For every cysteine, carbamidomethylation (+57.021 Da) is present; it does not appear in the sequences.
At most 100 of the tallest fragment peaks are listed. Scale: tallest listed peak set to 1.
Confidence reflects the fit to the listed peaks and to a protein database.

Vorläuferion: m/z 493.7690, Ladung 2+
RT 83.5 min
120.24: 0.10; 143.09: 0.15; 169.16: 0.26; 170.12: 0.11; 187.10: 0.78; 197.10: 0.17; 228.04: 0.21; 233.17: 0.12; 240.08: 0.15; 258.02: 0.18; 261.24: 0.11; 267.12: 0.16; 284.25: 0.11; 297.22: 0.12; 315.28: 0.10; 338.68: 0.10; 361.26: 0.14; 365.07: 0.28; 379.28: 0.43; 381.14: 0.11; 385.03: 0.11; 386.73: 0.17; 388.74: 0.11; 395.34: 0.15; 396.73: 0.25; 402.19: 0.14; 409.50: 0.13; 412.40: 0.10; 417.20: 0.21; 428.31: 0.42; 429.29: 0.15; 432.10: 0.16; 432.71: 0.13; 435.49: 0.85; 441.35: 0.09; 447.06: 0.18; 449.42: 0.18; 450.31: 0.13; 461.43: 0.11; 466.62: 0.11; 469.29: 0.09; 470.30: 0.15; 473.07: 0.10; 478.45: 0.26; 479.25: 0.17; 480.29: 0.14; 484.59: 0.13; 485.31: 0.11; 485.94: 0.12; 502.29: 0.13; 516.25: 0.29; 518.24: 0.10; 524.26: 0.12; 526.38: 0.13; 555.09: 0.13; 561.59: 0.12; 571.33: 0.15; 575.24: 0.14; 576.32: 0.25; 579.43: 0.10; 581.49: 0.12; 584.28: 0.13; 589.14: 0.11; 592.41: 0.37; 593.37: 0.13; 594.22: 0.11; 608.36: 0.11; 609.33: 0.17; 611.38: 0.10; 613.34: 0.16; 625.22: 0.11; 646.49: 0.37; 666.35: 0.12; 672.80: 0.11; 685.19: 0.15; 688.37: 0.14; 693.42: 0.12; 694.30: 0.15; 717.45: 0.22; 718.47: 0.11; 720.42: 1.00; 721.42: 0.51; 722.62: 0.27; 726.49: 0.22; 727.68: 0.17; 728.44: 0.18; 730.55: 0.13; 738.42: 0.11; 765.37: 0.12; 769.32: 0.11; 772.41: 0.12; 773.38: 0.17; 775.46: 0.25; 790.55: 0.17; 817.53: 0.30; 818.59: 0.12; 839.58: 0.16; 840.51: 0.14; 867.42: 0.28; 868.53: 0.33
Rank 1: VPPAINQFT
Confidence in the match: very high
Monoisotopic mass: 985.5233 Da | Error: +0.2 ppm | Bonds covered: 6 of 8 | Protein: Large ribosomal subunit protein eL8 (RPL7A, P62424) | Termini: one end was not made by the enzyme | Order not shown by the fragments: V1-P2, A4-I5
Ions assigned: y2 at 267.12 | y3 at 395.34 | y6 at 693.42 | y7 at 790.55 | b2 at 197.10 | b5 at 478.45 | b6 at 592.41 | b7 at 720.42 | b8 at 867.42 | a2 at 169.16 | b6 iso1 at 593.37 | b7 iso1 at 721.42

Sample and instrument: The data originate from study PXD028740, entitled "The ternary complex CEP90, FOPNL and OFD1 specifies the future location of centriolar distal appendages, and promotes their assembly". The sample was sourced from Homo sapiens. Sample details: strain: HEK293 Flp-In T-REx; material: centrosome-nucleus complexes; extract: streptavidin pull-down (BioID). Enzyme: trypsin. MS2 spectra: CID, acquired on Orbitrap Fusion. Fragment masses are of low resolution, good to about 0.5 m/z.